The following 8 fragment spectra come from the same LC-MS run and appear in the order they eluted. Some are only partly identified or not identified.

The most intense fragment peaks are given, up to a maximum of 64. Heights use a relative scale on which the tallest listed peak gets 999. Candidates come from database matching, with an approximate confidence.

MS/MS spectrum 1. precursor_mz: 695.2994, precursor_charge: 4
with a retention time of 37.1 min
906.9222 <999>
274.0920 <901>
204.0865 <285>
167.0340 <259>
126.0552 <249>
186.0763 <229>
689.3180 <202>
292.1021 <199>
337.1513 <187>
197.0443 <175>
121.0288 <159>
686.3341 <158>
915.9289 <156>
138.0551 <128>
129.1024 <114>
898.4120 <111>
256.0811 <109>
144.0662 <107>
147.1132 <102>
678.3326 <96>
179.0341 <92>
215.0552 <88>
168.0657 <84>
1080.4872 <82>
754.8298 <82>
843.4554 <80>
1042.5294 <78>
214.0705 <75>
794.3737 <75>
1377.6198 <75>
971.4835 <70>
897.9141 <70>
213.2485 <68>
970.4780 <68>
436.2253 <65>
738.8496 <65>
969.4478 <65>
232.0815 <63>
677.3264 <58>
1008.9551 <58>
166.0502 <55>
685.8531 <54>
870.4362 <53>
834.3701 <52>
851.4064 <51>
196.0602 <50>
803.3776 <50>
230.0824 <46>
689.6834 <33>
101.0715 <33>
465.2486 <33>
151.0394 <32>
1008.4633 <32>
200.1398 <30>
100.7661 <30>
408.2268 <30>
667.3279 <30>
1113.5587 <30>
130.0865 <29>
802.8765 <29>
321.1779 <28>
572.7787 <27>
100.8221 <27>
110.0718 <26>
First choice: EPQVSTTTHYNHMGTK and O-linked sugar of composition HexNAc1Hex1NeuAc2 (+947.323 Da), position not fixed by the fragments
How sure: 0.90
Identified fragments: y1 at 147.1132, y4 at 436.2253, y12 at 1377.6198, y12++ at 689.3180, y13++ at 738.8496, y14++ at 802.8765, y15++ at 851.4064, y1-H2O at 129.1024, y1-NH3 at 130.0865, y8-H2O at 969.4478, y14-NH3++ at 794.3737, b3-H2O at 337.1513, b13-H2O++ at 754.8298, b15-NH3++ at 834.3701, ox HexNAc fragment at 138.0551, ox HexNAc fragment at 144.0662, ox HexNAc-2H2O at 168.0657, ox HexNAc-H2O at 186.0763, ox HexNAc at 204.0865, ox NeuAc-H2O at 274.0920, ox NeuAc at 292.1021, Y0++ at 915.9289, imm. Q at 101.0715, imm. H at 110.0718, y14++ isotope at 803.3776

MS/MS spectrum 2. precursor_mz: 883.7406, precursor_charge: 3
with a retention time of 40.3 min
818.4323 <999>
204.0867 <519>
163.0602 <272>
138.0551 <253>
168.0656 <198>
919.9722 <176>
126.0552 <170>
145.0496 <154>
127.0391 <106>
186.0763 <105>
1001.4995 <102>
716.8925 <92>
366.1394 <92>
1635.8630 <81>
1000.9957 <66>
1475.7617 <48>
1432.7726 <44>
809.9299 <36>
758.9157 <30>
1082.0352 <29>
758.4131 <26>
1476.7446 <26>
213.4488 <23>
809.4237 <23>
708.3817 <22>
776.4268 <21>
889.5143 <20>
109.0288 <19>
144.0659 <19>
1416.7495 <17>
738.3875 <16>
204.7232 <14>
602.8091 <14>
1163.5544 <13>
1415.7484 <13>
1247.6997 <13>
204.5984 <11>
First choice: AN(HexNAc2Hex5)STGILSVRDATK
How sure: 0.90
Identified fragments: y7 at 776.4268, y8 at 889.5143, y12 at 1247.6997, y7-H2O at 758.4131, ox HexNAc fragment at 138.0551, ox HexNAc fragment at 144.0659, ox HexNAc-2H2O at 168.0656, ox HexNAc-H2O at 186.0763, ox HexNAc at 204.0867, ox HexHexNAc at 366.1394, Y0++ at 716.8925, Y1++ at 818.4323, Y2++ at 919.9722, Y3++ at 1000.9957, Y4++ at 1082.0352, Y0 at 1432.7726, Y1 at 1635.8630, Y3++ isotope at 1001.4995

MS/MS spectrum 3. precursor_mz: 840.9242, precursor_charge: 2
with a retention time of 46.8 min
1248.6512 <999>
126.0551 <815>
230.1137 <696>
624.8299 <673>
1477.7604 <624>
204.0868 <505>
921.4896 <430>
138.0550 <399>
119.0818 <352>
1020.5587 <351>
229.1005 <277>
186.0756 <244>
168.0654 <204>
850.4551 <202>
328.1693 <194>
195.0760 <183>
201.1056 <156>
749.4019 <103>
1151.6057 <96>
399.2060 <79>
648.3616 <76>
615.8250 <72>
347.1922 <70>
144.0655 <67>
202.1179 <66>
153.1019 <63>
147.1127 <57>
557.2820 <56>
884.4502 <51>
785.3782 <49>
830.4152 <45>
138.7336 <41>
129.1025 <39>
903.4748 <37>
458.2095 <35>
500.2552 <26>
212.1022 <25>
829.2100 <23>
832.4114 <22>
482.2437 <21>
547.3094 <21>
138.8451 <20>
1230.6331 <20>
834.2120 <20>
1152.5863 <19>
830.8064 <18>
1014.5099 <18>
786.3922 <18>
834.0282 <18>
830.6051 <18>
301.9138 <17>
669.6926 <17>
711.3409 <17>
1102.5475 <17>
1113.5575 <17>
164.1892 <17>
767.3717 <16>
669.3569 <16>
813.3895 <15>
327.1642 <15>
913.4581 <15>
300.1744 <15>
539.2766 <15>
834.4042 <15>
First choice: TQPMVATTTTVAEK, carrying O-linked sugar of composition HexNAc1 (+203.079 Da) at an undetermined site
How sure: 0.90
Identified fragments: y1 at 147.1127, y3 at 347.1922, y5 at 547.3094, y6 at 648.3616, y7 at 749.4019, y8 at 850.4551, y9 at 921.4896, y10 at 1020.5587, y11 at 1151.6057, y12 at 1248.6512, y12++ at 624.8299, b2 at 230.1137, b3 at 327.1642, b4 at 458.2095, b5 at 557.2820, b8 at 830.4152, y1-H2O at 129.1025, y9-H2O at 903.4748, y12-H2O at 1230.6331, y12-H2O++ at 615.8250, b2-H2O at 212.1022, b7-H2O at 711.3409, b8-NH3 at 813.3895, b9-H2O at 913.4581, b10-H2O at 1014.5099, b11-H2O at 1113.5575, a2 at 202.1179, ox HexNAc fragment at 138.0550, ox HexNAc fragment at 144.0655, ox HexNAc-2H2O at 168.0654, ox HexNAc-H2O at 186.0756, ox HexNAc at 204.0868, Y0 at 1477.7604, int(PM-CO) at 201.1056, int(PM) at 229.1005, int(PMV) at 328.1693, int(PMVA) at 399.2060, int(PMVAT) at 500.2552

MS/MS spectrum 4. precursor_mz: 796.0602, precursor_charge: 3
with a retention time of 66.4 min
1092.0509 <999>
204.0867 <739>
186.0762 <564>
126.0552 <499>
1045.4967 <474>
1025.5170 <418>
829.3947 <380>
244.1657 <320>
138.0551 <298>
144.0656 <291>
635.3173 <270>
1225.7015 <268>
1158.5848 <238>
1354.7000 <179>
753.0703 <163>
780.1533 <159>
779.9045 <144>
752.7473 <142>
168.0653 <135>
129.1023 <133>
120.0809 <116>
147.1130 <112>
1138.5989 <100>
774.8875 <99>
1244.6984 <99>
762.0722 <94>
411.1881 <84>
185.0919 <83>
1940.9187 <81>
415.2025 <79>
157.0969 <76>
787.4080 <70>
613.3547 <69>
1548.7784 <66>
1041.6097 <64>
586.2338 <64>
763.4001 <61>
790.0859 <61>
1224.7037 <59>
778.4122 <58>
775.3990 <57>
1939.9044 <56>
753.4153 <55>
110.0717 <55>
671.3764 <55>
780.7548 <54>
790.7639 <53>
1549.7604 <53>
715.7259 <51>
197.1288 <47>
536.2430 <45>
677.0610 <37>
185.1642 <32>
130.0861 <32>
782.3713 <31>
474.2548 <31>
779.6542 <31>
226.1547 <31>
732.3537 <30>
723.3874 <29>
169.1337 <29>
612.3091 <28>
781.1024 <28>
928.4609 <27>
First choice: YRSEVPPTDIPVPEETEPK, carrying O-linked sugar of composition HexNAc1 (+203.079 Da) at an undetermined site
How sure: 0.90
Identified fragments: y1 at 147.1130, y2 at 244.1657, y4 at 474.2548, y7 at 829.3947, y7++ at 415.2025, y8 at 928.4609, y9 at 1025.5170, y10 at 1138.5989, y14 at 1548.7784, y14++ at 774.8875, b4 at 536.2430, b5 at 635.3173, b9 at 1045.4967, b10 at 1158.5848, b12 at 1354.7000, b17 at 1939.9044, y1-H2O at 129.1023, y1-NH3 at 130.0861, y2-H2O at 226.1547, ox HexNAc fragment at 138.0551, ox HexNAc fragment at 144.0656, ox HexNAc-2H2O at 168.0653, ox HexNAc-H2O at 186.0762, ox HexNAc at 204.0867, Y0++ at 1092.0509, int(VP-CO) at 169.1337, int(VP) at 197.1288, int(PPTD) at 411.1881, int(PEETE) at 586.2338, b17 isotope at 1940.9187

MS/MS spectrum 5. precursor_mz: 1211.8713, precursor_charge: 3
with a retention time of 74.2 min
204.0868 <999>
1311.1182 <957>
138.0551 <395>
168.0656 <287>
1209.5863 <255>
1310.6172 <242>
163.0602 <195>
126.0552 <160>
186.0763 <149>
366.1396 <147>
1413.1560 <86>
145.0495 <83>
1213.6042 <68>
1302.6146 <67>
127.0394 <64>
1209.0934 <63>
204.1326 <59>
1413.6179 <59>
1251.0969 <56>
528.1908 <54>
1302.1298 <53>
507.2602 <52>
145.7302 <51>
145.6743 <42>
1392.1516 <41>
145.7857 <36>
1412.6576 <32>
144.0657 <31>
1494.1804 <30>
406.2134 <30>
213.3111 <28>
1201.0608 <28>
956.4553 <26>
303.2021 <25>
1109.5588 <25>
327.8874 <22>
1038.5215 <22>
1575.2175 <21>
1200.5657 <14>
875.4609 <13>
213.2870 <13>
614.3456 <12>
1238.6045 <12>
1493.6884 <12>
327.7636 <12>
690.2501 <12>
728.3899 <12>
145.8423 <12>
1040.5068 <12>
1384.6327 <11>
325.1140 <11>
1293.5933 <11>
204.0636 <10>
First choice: MNRVINFYAGANQSMNVTCVGK + an N-glycan of composition HexNAc2Hex5 (+1216.423 Da) (site open)
How sure: 0.90
Identified fragments: y2 at 204.1326, y3 at 303.2021, y4 at 406.2134, y5 at 507.2602, b5 at 614.3456, b6 at 728.3899, b7 at 875.4609, b8 at 1038.5215, b9 at 1109.5588, ox HexNAc fragment at 138.0551, ox HexNAc fragment at 144.0657, ox HexNAc-2H2O at 168.0656, ox HexNAc-H2O at 186.0763, ox HexNAc at 204.0868, ox HexHexNAc at 366.1396, ox Hex2HexNAc at 528.1908, Y0++ at 1209.0934, Y1++ at 1310.6172

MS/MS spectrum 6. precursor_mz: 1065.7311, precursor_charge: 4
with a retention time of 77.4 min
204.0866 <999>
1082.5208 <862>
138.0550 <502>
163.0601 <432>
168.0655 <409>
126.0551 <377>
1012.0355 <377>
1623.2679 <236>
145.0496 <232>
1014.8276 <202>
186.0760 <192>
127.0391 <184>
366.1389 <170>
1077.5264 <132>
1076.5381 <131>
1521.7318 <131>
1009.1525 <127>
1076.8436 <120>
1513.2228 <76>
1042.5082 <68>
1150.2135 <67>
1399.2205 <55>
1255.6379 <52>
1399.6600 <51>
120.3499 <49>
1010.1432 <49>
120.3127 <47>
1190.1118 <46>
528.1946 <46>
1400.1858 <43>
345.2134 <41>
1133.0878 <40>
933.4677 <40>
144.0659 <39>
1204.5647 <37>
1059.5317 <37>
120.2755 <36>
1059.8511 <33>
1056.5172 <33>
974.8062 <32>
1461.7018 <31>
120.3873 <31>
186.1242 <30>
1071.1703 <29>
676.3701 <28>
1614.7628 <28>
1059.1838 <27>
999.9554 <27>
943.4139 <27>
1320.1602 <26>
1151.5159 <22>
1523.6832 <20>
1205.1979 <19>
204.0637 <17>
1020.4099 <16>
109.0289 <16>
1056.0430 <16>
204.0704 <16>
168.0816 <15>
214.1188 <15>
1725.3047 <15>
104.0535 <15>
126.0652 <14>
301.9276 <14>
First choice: MN(HexNAc2Hex5)GTEMNLEPGSRHQLMGGNLVIMSPTK at M+1
How sure: 0.90
Identified fragments: y3 at 345.2134, y6 at 676.3701, y19++ at 1012.0355, y20++ at 1076.5381, y21++ at 1133.0878, y22++ at 1190.1118, y23++ at 1255.6379, y24++ at 1320.1602, b9 at 1020.4099, ox HexNAc fragment at 138.0550, ox HexNAc fragment at 144.0659, ox HexNAc-2H2O at 168.0655, ox HexNAc-H2O at 186.0760, ox HexNAc at 204.0866, ox HexHexNAc at 366.1389, ox Hex2HexNAc at 528.1946, Y0+++ at 1014.8276, Y1+++ at 1082.5208, Y2+++ at 1150.2135, Y0++ at 1521.7318, Y1++ at 1623.2679, imm. M at 104.0535

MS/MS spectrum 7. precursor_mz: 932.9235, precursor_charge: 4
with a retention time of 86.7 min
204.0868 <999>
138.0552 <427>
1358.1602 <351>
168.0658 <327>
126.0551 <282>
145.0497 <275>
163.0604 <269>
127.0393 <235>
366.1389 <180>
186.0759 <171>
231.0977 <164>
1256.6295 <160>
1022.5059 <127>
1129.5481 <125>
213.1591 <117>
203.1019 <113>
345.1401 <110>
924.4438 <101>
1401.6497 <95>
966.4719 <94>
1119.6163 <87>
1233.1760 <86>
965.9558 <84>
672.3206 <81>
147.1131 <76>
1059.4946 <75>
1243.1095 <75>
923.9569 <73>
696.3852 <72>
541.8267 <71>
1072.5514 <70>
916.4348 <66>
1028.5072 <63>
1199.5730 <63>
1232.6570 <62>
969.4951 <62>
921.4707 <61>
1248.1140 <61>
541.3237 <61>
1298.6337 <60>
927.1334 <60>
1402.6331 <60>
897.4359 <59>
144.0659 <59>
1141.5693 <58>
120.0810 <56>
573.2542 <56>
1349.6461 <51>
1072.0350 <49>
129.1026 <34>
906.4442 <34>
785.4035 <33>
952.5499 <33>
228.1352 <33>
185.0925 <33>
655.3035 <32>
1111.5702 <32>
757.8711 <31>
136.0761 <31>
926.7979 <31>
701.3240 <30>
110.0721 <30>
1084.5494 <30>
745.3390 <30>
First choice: TENLDVIVN(HexNAc2Hex5)ISDTESWGQHVQK
How sure: 0.90
Identified fragments: y1 at 147.1131, y6 at 696.3852, y8 at 969.4951, y10 at 1199.5730, y12 at 1401.6497, y12++ at 701.3240, y13++ at 757.8711, y19++ at 1084.5494, y20++ at 1141.5693, b2 at 231.0977, b3 at 345.1401, b5 at 573.2542, b6 at 672.3206, b7 at 785.4035, y1-H2O at 129.1026, b6-NH3 at 655.3035, a2 at 203.1019, ox HexNAc fragment at 138.0552, ox HexNAc fragment at 144.0659, ox HexNAc-2H2O at 168.0658, ox HexNAc-H2O at 186.0759, ox HexNAc at 204.0868, ox HexHexNAc at 366.1389, Y0++ at 1256.6295, Y1++ at 1358.1602, int(VI) at 213.1591, int(NL) at 228.1352, imm. H at 110.0721

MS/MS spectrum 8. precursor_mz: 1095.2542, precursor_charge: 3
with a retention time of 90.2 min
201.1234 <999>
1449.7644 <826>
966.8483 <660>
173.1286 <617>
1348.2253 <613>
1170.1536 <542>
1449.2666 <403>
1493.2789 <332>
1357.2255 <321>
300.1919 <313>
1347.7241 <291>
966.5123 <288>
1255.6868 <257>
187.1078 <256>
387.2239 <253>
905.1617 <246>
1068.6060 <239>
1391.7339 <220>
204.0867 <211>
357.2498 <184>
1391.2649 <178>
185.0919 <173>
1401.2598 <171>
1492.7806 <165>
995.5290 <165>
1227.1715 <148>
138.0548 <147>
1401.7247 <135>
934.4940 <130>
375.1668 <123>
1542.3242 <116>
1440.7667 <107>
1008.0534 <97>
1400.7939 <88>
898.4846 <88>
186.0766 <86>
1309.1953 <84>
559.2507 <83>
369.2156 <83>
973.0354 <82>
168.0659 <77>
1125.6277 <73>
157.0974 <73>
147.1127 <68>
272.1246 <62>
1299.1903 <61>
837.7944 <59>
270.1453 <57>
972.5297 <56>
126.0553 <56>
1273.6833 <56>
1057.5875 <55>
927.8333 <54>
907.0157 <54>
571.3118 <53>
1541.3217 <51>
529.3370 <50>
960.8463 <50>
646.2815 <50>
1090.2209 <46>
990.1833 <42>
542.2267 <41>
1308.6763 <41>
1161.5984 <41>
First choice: unassigned

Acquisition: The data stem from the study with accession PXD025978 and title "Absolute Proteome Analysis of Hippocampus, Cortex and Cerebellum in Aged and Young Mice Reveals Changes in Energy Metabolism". The specimen is from Mus musculus. Sample details: strain: C57BL/10J; extract: SDS lysate, MED FASP LysC and trypsin digest. Proteins were subjected to digestion with trypsin. Fragmentation by HCD; spectra measured on Q Exactive HF.